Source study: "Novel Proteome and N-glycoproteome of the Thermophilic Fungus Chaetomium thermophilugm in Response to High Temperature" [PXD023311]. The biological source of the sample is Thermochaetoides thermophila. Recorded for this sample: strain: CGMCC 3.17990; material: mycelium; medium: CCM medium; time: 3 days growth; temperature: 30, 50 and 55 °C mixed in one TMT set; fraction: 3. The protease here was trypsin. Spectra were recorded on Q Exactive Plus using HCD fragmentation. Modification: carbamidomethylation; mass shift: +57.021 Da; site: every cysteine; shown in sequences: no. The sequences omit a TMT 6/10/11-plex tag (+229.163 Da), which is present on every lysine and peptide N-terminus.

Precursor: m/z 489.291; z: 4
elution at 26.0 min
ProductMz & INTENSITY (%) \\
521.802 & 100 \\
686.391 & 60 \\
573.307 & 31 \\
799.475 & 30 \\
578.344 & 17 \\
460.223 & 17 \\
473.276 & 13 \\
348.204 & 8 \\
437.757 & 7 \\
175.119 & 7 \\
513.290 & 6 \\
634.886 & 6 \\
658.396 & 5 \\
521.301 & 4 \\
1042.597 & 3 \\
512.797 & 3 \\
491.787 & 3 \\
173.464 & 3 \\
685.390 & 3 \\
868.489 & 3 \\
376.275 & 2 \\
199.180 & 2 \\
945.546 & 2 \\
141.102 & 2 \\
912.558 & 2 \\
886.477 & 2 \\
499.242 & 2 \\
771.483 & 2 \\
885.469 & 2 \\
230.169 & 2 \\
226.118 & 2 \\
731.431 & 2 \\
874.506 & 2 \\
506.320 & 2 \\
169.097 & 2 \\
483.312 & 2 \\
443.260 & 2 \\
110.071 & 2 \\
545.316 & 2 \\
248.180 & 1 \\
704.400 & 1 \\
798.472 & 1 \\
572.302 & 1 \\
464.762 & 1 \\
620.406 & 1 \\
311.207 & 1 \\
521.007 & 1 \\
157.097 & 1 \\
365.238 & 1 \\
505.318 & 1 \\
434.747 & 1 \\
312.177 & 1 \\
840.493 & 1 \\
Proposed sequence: no reliable match